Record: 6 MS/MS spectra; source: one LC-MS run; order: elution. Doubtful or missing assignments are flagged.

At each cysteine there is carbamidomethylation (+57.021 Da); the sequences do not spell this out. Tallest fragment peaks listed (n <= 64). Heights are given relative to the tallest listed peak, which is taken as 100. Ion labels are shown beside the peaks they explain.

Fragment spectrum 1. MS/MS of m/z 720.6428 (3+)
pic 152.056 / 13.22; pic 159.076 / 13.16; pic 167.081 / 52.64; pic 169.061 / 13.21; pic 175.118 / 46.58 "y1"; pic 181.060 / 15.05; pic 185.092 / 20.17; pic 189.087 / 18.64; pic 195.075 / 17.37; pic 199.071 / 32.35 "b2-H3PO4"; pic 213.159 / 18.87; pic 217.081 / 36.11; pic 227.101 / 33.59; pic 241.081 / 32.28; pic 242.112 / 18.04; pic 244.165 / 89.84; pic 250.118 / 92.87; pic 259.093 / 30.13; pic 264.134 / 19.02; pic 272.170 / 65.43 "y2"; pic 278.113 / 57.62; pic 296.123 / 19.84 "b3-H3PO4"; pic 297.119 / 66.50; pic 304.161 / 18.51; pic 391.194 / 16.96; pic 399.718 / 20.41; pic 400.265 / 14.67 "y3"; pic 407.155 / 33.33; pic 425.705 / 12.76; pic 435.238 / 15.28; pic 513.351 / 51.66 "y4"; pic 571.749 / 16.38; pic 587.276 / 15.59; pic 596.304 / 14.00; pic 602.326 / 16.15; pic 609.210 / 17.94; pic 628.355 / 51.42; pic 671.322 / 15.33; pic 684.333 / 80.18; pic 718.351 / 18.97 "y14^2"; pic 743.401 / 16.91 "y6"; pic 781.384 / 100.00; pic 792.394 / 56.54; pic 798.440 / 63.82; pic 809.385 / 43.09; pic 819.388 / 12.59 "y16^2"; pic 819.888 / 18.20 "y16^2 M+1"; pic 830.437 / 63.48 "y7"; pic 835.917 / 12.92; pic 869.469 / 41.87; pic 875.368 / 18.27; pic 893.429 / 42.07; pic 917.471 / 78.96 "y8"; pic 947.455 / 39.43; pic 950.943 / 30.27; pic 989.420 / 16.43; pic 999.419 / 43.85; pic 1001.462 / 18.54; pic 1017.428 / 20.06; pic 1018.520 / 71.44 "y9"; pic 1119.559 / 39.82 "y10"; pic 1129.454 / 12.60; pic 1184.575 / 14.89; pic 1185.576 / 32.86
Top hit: ES(ph)PESDTGSATTSSDDIKPR
Match confidence: leaning, 70%
Not ruled out: ESPES(ph)DTGSATTSSDDIKPR (doubtful, 15%)
The fragments leave the site open.
Observed mass: 2158.907 Da

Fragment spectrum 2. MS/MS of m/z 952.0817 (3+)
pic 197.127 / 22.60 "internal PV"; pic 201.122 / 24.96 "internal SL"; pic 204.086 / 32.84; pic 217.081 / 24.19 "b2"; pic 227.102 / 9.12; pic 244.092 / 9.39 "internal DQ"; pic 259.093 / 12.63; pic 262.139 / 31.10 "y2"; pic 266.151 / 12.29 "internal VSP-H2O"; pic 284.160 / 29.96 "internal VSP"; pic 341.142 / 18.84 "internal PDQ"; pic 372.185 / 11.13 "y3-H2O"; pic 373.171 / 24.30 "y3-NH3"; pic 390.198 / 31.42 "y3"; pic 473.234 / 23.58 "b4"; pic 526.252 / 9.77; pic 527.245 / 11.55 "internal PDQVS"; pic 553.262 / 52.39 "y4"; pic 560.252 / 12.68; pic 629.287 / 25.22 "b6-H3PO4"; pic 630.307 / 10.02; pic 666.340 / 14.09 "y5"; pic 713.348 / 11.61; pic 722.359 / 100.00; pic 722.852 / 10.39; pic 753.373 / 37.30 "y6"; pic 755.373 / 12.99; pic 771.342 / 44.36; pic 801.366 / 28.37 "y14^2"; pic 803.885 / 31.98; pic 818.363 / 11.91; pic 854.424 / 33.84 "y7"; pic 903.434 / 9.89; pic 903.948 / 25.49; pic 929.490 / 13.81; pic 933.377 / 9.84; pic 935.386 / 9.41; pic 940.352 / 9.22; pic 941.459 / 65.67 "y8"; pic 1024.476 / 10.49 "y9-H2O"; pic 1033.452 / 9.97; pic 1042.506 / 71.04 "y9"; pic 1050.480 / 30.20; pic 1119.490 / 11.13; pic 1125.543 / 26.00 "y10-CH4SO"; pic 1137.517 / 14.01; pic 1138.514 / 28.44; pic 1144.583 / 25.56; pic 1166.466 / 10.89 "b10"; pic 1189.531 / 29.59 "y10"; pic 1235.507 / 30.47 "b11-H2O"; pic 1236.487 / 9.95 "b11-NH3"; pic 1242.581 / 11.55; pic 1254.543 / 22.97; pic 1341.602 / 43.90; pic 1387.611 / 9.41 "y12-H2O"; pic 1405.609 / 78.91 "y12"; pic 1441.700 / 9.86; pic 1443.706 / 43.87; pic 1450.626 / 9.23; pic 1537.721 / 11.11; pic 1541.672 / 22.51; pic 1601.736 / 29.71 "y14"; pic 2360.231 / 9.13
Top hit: SEKQSS(ph)PDQVSPVSEM(ox)TSTSLYQDK
Match confidence: leaning, 70%
Not ruled out: SEKQS(ph)SPDQVSPVSEM(ox)TSTSLYQDK (doubtful, 30%)
The fragments leave the site open.
Observed mass: 2853.223 Da

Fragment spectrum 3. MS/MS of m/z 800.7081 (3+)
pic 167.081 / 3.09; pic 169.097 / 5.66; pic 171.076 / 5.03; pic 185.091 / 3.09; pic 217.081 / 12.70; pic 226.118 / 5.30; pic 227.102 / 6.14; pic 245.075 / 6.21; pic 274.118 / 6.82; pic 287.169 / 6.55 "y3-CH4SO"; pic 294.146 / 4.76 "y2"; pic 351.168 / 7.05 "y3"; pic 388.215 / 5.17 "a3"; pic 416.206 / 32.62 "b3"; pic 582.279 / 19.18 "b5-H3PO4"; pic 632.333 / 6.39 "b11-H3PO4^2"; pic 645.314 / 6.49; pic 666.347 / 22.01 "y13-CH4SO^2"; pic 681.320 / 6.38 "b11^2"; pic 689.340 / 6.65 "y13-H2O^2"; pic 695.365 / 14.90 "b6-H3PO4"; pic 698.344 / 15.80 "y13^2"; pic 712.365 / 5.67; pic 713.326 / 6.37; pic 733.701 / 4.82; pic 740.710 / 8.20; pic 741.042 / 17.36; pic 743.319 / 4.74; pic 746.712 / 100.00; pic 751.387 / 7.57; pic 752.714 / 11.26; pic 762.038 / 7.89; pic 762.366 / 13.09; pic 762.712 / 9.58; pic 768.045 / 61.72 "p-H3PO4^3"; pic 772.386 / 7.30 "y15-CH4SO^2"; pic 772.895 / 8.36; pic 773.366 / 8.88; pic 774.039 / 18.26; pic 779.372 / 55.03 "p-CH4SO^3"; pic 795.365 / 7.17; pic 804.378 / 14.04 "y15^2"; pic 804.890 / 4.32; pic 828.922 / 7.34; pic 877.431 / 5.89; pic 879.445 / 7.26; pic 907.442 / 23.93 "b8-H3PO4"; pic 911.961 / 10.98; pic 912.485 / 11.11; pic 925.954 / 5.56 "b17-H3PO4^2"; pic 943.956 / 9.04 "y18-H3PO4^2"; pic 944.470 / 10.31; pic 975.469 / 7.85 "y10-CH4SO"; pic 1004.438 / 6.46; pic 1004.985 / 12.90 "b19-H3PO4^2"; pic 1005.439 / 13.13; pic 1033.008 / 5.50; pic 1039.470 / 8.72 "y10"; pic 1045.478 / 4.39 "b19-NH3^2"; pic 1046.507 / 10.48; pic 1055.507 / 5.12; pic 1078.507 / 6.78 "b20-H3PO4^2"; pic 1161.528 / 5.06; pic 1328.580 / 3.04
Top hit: MQRPS(ph)LPDLSRPNTTSSTGM(ox)K
Match confidence: fairly confident, 90%
Not ruled out: none
Cleavages seen: 6 of 20; Observed mass: 2399.102 Da; Order not fixed by the main ion series: M1-R3, P4-L6, P7-D8, L9-R11, P12-T18, M20-K21

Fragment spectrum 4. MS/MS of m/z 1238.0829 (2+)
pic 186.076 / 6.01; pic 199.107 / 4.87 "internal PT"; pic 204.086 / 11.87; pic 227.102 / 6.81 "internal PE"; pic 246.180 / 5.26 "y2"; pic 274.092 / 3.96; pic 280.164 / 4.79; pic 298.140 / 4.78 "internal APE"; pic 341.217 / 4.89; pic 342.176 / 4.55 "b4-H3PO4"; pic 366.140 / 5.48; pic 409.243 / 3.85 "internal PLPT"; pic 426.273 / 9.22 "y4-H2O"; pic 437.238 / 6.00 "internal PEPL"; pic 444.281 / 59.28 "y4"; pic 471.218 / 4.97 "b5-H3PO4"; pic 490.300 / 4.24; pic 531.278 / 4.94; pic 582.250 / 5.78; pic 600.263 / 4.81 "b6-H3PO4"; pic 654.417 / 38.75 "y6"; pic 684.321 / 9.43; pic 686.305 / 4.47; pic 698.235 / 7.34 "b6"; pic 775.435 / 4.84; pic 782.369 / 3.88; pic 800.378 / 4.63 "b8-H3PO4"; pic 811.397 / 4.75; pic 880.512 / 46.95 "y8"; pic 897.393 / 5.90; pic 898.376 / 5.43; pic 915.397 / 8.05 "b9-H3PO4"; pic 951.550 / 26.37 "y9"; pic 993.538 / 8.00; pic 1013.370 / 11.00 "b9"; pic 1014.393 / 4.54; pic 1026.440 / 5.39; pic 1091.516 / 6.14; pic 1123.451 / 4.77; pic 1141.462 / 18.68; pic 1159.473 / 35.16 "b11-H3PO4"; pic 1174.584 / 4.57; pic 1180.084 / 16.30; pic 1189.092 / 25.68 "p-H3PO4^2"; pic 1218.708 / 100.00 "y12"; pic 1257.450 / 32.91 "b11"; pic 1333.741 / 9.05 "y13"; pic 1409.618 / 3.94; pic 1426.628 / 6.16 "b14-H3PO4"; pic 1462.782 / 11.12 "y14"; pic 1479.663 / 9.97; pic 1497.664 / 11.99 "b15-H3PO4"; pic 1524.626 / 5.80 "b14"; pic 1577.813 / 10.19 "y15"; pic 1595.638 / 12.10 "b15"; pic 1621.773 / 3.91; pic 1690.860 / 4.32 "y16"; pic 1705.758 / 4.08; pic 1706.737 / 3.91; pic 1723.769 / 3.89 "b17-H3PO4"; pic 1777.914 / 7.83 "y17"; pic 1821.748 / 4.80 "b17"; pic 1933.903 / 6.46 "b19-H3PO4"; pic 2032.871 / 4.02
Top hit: KGSS(ph)EESLDEDPGLAPEPLPTVK
Match confidence: leaning, 65%
Not ruled out: KGS(ph)SEESLDEDPGLAPEPLPTVK (doubtful, 30%)
The fragments leave the site open.
Observed mass: 2474.151 Da

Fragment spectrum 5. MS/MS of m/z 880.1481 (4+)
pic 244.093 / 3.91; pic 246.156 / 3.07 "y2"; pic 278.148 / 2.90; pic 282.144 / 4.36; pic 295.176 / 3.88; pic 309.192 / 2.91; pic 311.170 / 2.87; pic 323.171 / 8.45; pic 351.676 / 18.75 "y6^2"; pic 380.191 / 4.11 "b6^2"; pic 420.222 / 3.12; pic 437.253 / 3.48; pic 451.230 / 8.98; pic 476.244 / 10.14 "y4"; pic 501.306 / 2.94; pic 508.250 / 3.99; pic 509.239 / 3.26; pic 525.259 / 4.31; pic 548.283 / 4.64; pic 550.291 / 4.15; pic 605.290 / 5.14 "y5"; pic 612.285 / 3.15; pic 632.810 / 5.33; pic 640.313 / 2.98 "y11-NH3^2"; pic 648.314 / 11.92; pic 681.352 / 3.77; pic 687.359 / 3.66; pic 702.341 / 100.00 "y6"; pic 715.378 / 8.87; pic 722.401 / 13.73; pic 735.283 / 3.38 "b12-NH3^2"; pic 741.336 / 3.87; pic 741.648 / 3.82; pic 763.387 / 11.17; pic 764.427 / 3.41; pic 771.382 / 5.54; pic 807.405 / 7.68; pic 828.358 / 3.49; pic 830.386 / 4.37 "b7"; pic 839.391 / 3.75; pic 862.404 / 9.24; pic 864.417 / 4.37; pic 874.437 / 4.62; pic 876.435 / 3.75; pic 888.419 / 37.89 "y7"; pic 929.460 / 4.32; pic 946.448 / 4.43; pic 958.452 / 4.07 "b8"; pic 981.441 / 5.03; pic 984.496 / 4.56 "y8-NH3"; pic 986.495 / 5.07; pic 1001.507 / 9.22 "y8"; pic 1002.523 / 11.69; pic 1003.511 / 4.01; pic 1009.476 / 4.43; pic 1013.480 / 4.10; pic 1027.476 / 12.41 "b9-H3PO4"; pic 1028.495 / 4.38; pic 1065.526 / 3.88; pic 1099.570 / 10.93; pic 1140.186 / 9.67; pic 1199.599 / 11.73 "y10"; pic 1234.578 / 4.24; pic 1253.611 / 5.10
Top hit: ERSEKEAQS(ph)PS(ph)PPHPISM(ox)GPPTLWPETEAR
Match confidence: tentative, 55%
Not ruled out: ERSEKEAQS(ph)PSPPHPIS(ph)M(ox)GPPTLWPETEAR (doubtful, 15%); ERSEKEAQSPS(ph)PPHPIS(ph)M(ox)GPPTLWPETEAR (doubtful, 15%)
The fragments leave the site open.
Observed mass: 3516.563 Da

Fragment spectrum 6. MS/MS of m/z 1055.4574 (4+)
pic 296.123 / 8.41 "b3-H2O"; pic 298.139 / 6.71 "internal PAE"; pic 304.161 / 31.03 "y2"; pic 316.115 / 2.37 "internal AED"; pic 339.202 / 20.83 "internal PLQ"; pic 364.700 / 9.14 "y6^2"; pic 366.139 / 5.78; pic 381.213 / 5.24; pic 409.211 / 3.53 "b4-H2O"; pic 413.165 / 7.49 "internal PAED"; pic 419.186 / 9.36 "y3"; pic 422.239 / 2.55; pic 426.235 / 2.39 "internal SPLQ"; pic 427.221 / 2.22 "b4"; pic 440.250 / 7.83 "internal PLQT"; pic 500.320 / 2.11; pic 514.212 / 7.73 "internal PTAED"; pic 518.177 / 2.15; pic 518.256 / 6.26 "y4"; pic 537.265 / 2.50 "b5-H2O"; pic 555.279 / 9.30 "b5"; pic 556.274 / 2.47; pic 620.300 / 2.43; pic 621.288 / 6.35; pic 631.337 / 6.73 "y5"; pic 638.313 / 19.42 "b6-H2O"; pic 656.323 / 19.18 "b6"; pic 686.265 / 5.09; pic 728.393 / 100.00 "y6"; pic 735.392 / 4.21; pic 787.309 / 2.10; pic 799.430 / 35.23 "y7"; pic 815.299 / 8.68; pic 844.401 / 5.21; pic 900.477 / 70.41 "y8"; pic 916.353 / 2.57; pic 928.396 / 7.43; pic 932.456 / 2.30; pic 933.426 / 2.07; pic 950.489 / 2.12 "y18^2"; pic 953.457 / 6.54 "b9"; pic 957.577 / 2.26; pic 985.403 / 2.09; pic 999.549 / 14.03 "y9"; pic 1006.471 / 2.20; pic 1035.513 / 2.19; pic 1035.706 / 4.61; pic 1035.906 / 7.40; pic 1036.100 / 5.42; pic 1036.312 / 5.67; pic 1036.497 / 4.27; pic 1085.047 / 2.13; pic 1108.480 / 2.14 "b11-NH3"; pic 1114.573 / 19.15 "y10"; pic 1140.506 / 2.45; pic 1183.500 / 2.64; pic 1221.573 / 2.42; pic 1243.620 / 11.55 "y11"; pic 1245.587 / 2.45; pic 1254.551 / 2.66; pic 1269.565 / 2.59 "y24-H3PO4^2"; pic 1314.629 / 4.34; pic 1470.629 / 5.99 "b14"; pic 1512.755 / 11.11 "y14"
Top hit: ESPLQTPAEDGSEELGS(ph)ETS(ph)DAKSTPTAEDVTAPLVDER
Match confidence: doubtful, 20%
Not ruled out: ESPLQTPAEDGSEELGS(ph)ETSDAKST(ph)PTAEDVTAPLVDER (doubtful, 15%); ESPLQTPAEDGSEELGS(ph)ET(ph)SDAKSTPTAEDVTAPLVDER (doubtful, 10%); ESPLQTPAEDGSEELGSETS(ph)DAKST(ph)PTAEDVTAPLVDER (doubtful, 10%); other (tentative, 45%)
The fragments leave the site open.
Observed mass: 4217.800 Da

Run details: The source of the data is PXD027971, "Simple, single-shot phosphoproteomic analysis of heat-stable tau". Organisms in this study: Macaca mulatta and Rattus norvegicus. Conditions of this sample: material: dorsolateral prefrontal cortex; time: 19.5 years of age; age group: aged, low tau phosphorylation; extract: heat-stable fraction, TiO2 phosphopeptide enrichment. Proteins were cut into peptides with trypsin. Acquisition instrument: Q Exactive.